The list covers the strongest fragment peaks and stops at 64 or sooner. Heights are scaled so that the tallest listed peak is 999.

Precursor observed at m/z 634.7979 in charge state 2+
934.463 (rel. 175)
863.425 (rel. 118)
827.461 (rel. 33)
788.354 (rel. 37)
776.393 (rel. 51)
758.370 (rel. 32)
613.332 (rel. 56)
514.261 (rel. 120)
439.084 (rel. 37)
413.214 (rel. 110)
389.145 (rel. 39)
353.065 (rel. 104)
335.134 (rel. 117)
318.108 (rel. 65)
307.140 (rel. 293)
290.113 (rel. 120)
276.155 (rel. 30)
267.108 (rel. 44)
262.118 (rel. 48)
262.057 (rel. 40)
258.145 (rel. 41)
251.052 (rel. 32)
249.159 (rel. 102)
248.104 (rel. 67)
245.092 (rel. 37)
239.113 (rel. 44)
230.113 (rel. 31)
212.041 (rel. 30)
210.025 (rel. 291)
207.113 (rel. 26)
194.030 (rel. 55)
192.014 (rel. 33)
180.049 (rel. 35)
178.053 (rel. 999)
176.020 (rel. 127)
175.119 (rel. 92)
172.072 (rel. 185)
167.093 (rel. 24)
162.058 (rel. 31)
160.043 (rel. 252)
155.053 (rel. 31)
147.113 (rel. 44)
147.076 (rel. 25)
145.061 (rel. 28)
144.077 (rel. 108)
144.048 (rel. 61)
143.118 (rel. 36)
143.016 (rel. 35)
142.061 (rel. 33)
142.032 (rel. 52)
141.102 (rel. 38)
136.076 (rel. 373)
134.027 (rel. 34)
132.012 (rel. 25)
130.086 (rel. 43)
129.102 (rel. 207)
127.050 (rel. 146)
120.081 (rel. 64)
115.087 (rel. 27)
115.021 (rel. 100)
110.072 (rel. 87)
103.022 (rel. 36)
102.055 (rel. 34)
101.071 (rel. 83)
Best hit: [Carbamidomethyl]-NYASYVTHEK
Conf.: good
PTMs: carbamidomethylation on the N-terminus | Calculated mass: 1267.5833 Da | Error: -1.6 ppm | Backbone bonds with an ion: 9 of 9 | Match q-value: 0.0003 | Precursor neutral mass: 1267.581 Da | Residues whose order the peaks leave open: none
Peak labels:
934.463 (rel. 175) <y8>
863.425 (rel. 118) <y7>
827.461 (rel. 33) <?>
788.354 (rel. 37) <?>
776.393 (rel. 51) <y6>
758.370 (rel. 32) <?>
613.332 (rel. 56) <y5>
514.261 (rel. 120) <y4>
439.084 (rel. 37) <?>
413.214 (rel. 110) <y3>
389.145 (rel. 39) <b3-17>
353.065 (rel. 104) <?>
335.134 (rel. 117) <b2>
318.108 (rel. 65) <b2-17>
307.140 (rel. 293) <a2>
290.113 (rel. 120) <?>
276.155 (rel. 30) <y2>
267.108 (rel. 44) <?>
262.118 (rel. 48) <?>
262.057 (rel. 40) <?>
258.145 (rel. 41) <y2-18>
251.052 (rel. 32) <?>
249.159 (rel. 102) <?>
248.104 (rel. 67) <?>
245.092 (rel. 37) <?>
239.113 (rel. 44) <?>
230.113 (rel. 31) <?>
212.041 (rel. 30) <?>
210.025 (rel. 291) <?>
207.113 (rel. 26) <?>
194.030 (rel. 55) <?>
192.014 (rel. 33) <?>
180.049 (rel. 35) <?>
178.053 (rel. 999) <?>
176.020 (rel. 127) <?>
175.119 (rel. 92) <?>
172.072 (rel. 185) <b1>
167.093 (rel. 24) <?>
162.058 (rel. 31) <?>
160.043 (rel. 252) <?>
155.053 (rel. 31) <?>
147.113 (rel. 44) <y1>
147.076 (rel. 25) <?>
145.061 (rel. 28) <?>
144.077 (rel. 108) <a1>
144.048 (rel. 61) <?>
143.118 (rel. 36) <?>
143.016 (rel. 35) <?>
142.061 (rel. 33) <?>
142.032 (rel. 52) <?>
141.102 (rel. 38) <?>
136.076 (rel. 373) <immonium Y>
134.027 (rel. 34) <?>
132.012 (rel. 25) <?>
130.086 (rel. 43) <y1-17>
129.102 (rel. 207) <y1-18>
127.050 (rel. 146) <?>
120.081 (rel. 64) <?>
115.087 (rel. 27) <?>
115.021 (rel. 100) <?>
110.072 (rel. 87) <immonium H>
103.022 (rel. 36) <?>
102.055 (rel. 34) <immonium E>
101.071 (rel. 83) <?>

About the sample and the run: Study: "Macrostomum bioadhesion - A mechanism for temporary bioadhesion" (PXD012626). The sample material stems from Macrostomum lignano. Conditions of this sample: strain: DV1; material: adhesive footprints. The proteins underwent trypsin digestion. These are HCD spectra acquired on Q Exactive.